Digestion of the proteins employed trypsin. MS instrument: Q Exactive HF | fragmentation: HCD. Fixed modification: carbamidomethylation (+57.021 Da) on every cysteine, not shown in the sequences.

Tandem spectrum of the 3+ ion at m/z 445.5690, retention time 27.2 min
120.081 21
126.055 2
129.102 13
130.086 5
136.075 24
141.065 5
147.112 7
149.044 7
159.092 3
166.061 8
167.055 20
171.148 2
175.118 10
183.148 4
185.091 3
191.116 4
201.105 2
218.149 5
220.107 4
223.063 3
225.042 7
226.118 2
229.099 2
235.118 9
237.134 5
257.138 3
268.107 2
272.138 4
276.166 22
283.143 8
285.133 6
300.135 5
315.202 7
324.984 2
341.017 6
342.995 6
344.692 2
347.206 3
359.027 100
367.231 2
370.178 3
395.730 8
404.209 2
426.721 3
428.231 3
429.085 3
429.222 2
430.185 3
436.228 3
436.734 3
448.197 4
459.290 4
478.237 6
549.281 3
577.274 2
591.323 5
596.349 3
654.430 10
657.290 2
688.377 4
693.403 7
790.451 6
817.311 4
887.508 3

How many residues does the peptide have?
Number of residues: 11.

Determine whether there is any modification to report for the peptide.
No modifications to list.

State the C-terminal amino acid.
Lysine, i.e. K.

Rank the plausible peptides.
YFHPPPHLQAK
Est. probability: 0.99

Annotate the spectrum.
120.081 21 immonium F
126.055 2 none
129.102 13 y1-H2O
130.086 5 y1-NH3
136.075 24 immonium Y
141.065 5 none
147.112 7 y1
149.044 7 none
159.092 3 none
166.061 8 none
167.055 20 none
171.148 2 none
175.118 10 none
183.148 4 none
185.091 3 none
191.116 4 none
201.105 2 none
218.149 5 y2
220.107 4 none
223.063 3 none
225.042 7 none
226.118 2 none
229.099 2 none
235.118 9 none
237.134 5 none
257.138 3 none
268.107 2 none
272.138 4 none
276.166 22 none
283.143 8 a2
285.133 6 none
300.135 5 none
315.202 7 none
324.984 2 none
341.017 6 none
342.995 6 none
344.692 2 none
347.206 3 y6 2+
359.027 100 none
367.231 2 none
370.178 3 b6 2+
395.730 8 y7 2+
404.209 2 none
426.721 3 none
428.231 3 none
429.085 3 none
429.222 2 internal HPPP
430.185 3 b3-H2O
436.228 3 none
436.734 3 none
448.197 4 b3
459.290 4 y4
478.237 6 none
549.281 3 none
577.274 2 none
591.323 5 none
596.349 3 y5
654.430 10 none
657.290 2 none
688.377 4 none
693.403 7 y6
790.451 6 y7
817.311 4 none
887.508 3 y8